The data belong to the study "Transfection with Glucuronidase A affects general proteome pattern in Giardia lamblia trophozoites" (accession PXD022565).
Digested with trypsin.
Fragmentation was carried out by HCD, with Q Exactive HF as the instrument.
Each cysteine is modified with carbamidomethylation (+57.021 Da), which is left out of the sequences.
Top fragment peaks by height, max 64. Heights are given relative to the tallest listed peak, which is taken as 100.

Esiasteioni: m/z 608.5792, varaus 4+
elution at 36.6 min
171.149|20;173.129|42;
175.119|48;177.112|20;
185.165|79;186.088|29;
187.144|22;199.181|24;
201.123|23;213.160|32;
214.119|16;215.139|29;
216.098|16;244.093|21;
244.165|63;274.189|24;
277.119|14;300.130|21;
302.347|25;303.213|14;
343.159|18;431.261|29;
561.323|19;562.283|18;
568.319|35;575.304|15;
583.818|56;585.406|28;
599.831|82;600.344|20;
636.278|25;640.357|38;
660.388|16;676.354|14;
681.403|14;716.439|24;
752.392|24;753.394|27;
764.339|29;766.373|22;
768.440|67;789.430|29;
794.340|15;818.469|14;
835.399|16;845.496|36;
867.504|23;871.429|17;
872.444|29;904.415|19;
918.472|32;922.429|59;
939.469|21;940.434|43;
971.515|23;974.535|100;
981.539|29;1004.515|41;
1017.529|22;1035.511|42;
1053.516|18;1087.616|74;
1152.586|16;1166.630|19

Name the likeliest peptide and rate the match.
1) LASLHDESSIVIGQNVSLHGQVK (99%)

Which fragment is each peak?
244.17: a3+
300.13: int GQN
431.26: y4+
568.32: y5+
575.30: y11-NH3++
583.82: y11++
640.36: y12++
681.40: y6+
766.37: b7+
768.44: y7+
835.40: b8-H2O+
867.50: y8+
922.43: b9-H2O+
940.43: b9+
981.54: y9+
1035.51: b10-H2O+
1053.52: b10+
1152.59: b11+
1166.63: y11+

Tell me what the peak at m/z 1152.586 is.
What appears at m/z 1152.586 is b11+, namely the first 11 residues (LASLHDESSIV), charge 1+.

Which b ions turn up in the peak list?
b7, b9, b10 and b11.